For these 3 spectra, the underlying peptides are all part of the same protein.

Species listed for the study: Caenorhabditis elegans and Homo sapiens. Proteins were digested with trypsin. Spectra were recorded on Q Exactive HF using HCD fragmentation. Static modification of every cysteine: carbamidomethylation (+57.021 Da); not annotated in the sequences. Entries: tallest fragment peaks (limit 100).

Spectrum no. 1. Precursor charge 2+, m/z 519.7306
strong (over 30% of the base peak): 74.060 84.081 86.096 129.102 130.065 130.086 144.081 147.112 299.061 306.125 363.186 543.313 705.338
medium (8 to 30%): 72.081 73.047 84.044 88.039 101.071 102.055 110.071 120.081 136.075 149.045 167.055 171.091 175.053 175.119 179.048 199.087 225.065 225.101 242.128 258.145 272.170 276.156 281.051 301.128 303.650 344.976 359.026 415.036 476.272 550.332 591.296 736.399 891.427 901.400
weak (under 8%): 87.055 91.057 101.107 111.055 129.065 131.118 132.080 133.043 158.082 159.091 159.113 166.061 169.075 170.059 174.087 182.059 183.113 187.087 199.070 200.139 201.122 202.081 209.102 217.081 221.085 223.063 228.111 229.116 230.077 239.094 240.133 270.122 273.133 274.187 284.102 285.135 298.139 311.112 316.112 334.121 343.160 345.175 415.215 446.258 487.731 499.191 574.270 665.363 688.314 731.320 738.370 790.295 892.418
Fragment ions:
  147.112 y1 +K
  276.156 y2 +E
  363.186 y3 +S
  476.272 y4 +L
  591.296 y5 +D
  705.338 y6 +N
  891.427 y7 +W
  334.121 b2 +M(ox)W
  129.102 y1-H2O
  130.086 y1-NH3
  258.145 y2-H2O
  345.175 y3-H2O
  574.270 y5-NH3
  688.314 y6-NH3
  270.122 b2-CH4SO
  316.112 b2-H2O
  499.191 b4-CH4SO
  306.125 a2
  487.731 precursor-CH4SO(2+)
  343.160 NDL internal
  84.044 imm. E-H2O
  84.081 imm. K-NH3
  86.096 imm. L/I
  87.055 imm. N
  88.039 imm. D
  101.107 imm. K
  102.055 imm. E
  159.091 imm. W
Best candidate: M(ox)WNDLSEK (confident, 99%)

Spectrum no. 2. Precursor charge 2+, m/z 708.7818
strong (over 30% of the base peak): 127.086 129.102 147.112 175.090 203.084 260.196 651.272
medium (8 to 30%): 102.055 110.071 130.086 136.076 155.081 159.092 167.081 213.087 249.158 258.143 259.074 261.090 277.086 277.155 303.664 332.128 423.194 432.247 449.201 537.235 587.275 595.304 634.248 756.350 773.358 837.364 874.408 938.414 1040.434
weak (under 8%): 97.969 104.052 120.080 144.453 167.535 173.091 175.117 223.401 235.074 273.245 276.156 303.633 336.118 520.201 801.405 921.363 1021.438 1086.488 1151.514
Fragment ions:
  147.112 y1 +K
  276.156 y2 +E
  423.194 y3 +M(ox)
  537.235 y4 +N
  651.272 y5 +N
  837.364 y6 +W
  938.414 y7 +T
  203.084 b2 +AM
  332.128 b3 +E
  129.102 y1-H2O
  130.086 y1-NH3
  258.143 y2-H2O
  520.201 y4-NH3
  634.248 y5-NH3
  773.358 y6-CH4SO
  874.408 y7-CH4SO
  921.363 y7-NH3
  1021.438 y8-CH4SO
  175.090 a2
  259.074 EM(ox)-H2O internal
  261.090 ME internal
  277.086 EM(ox) internal
  102.055 imm. E
  104.052 imm. M
  159.092 imm. W
Best candidate: AMEM(ox)TWNNM(ox)EK (confident, 99%)

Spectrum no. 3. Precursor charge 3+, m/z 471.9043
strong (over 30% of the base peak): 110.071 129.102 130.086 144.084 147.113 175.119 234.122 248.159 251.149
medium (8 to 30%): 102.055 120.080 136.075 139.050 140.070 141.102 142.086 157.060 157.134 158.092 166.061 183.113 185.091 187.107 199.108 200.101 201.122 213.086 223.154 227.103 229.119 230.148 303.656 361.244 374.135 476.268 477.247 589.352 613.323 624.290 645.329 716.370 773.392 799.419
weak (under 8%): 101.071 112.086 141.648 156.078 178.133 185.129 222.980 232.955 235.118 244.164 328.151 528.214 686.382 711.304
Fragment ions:
  147.113 y1 +K
  248.159 y2 +T
  361.244 y3 +L
  476.268 y4 +D
  589.352 y5 +L
  251.149 b2 +LH
  477.247 b4 +PE
  624.290 b5 +M(ox)
  711.304 b6 +S
  129.102 y1-H2O
  130.086 y1-NH3
  230.148 y2-H2O
  686.382 y6-NH3
  773.392 y7-NH3
  223.154 a2
  199.108 PE-CO internal
  201.122 LD-CO internal
  227.103 PE internal
  229.119 LD internal
  235.118 HP internal
  374.135 PEM(ox) internal
  102.055 imm. E
  110.071 imm. H
Best candidate: LHPEM(ox)SNLDLTK (confident, 99%)

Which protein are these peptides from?
Nucleolar transcription factor 1 (UBTF, P17480, Homo sapiens).

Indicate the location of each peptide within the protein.
LHPEMSNLDLTK (133-144), MWNDLSEK (444-451), AMEMTWNNMEK (514-524).

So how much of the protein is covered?
Covered residues: 31/764 (4%).